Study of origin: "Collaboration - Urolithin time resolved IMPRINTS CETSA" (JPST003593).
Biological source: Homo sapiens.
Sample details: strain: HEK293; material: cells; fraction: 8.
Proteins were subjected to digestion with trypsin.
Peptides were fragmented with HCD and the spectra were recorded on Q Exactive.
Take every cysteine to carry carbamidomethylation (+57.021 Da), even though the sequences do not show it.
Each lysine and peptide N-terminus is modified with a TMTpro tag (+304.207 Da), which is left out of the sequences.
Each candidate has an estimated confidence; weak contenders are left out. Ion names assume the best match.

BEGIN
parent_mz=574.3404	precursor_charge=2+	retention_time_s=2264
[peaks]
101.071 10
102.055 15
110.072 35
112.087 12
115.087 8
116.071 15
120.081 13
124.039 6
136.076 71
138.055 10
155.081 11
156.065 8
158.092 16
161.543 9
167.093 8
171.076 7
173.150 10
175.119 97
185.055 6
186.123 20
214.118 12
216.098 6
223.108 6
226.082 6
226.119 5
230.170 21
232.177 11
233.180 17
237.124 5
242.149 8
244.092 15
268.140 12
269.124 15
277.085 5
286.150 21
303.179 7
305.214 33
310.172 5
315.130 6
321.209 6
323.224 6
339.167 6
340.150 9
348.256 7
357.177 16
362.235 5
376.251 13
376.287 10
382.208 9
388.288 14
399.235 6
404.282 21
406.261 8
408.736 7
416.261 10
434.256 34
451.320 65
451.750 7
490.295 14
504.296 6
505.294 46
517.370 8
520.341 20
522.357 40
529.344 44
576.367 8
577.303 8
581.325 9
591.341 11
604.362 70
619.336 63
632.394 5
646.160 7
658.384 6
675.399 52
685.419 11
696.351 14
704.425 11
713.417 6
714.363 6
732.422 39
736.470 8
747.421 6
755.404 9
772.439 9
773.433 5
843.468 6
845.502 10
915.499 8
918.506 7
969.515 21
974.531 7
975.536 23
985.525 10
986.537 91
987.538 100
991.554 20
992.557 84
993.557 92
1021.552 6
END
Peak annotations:
| m/z | ion |
|---|---|
| 175.119 | y1 |
| 619.336 | b3 |
| 529.344 | y4 |
| 732.422 | b4 |
| 305.214 | cleaved tag |
| 286.150 | y2-NH3 |
| 158.092 | y1-NH3 |
| 357.177 | internal NEL |
| 102.055 | imm(E) |
| 490.295 | b2 |
| 376.251 | b1 |
| 112.087 | imm(R-NH3) |
| 591.341 | a3 |
| 704.425 | a4 |
| 416.261 | y3 |
| 845.502 | b5 |
| 101.071 | imm(Q) |
| 772.439 | y6 |
| 755.404 | y6-NH3 |
| 303.179 | y2 |
| 348.256 | a1 |
| 399.235 | y3-NH3 |
| 658.384 | y5 |
| 339.167 | internal NEL-H2O |
Best hit: ANELLQR (prob. 0.50); alternatively ANEILQR (prob. 0.50)
Observed mass: 1146.666 Da